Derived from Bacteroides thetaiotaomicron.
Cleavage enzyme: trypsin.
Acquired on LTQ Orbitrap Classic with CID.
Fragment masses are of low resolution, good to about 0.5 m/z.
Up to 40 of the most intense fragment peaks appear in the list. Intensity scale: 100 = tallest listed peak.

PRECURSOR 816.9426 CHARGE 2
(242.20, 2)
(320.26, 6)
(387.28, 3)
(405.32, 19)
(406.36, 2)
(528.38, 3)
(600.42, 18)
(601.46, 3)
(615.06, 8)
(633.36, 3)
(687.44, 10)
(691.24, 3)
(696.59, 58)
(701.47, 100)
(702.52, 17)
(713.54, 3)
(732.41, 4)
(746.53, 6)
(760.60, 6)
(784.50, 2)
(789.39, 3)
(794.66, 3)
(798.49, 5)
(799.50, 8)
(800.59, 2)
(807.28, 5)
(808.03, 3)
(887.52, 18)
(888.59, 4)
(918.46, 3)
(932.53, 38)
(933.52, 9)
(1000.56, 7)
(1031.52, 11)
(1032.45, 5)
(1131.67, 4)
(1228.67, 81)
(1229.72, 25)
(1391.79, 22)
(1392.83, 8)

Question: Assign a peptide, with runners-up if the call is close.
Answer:
- IKYPMLADPTGALSR | 0.99

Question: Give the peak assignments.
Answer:
242.20 b2
387.28 b3-H2O
405.32 b3
406.36 b3 13C
615.06 y12++
633.36 b5
687.44 y13-H2O++
696.59 y13++
701.47 y7
702.52 y7 13C
746.53 b6
760.60 y14++
798.49 y8-H2O
887.52 y9
888.59 y9 13C
932.53 b8
933.52 b8 13C
1000.56 y10
1131.67 y11
1228.67 y12
1229.72 y12 13C
1391.79 y13
1392.83 y13 13C

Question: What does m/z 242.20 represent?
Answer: The peak at m/z 242.20 belongs to b2, i.e. the first 2 residues (IK), charge 1+.

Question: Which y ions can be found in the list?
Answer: y7, y9, y10, y11, y12, y13 and y14.